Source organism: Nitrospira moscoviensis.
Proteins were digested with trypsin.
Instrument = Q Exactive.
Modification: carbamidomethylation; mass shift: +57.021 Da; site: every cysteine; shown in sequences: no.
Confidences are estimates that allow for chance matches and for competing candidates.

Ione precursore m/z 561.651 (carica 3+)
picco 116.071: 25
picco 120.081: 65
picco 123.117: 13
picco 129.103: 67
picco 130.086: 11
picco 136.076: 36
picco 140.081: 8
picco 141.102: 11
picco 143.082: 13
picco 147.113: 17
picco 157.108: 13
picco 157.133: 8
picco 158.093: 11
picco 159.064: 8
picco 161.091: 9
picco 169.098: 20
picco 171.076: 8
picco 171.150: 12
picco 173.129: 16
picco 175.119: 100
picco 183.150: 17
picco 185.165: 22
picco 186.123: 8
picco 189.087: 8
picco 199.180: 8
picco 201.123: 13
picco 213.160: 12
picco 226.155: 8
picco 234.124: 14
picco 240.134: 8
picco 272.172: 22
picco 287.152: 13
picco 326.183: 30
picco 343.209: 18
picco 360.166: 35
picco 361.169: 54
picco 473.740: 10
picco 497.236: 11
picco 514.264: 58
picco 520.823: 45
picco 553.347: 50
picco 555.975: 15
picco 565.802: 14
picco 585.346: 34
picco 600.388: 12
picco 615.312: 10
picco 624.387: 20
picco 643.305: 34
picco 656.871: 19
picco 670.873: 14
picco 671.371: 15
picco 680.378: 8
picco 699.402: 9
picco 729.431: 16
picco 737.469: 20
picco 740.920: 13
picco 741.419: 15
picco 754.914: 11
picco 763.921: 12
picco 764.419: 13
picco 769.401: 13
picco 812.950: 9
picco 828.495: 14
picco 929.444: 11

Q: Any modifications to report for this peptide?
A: No, none to report.

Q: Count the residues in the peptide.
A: A total of 14 residues.

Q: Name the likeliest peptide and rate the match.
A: RELDEFRLAPLPAR 99%

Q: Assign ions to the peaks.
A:
mz,ion
120.081,F immonium
141.102,AP-CO internal
157.108,y1-H2O
158.093,y1-NH3
169.098,AP internal
175.119,y1
326.183,y3-NH3
343.209,y3
473.740,b7++
497.236,b4-NH3
514.264,b4
520.823,y9++
553.347,y5
555.975,parent-NH3+++
565.802,b9++
585.346,y10++
615.312,a5
624.387,y6
643.305,b5
670.873,b11++
671.371,b11++ isotope
699.402,y12++
737.469,y7
754.914,b13++
763.921,y13++
764.419,y13++ isotope
929.444,b7-NH3

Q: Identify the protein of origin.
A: Uncharacterized protein (NITMOv2_2039, A0A0K2GBX7), residues 131 to 144.

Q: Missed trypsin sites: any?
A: Yes, 2: after R1 and R7.

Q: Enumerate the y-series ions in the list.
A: y1, y3, y5, y6, y7, y9, y10, y12 and y13.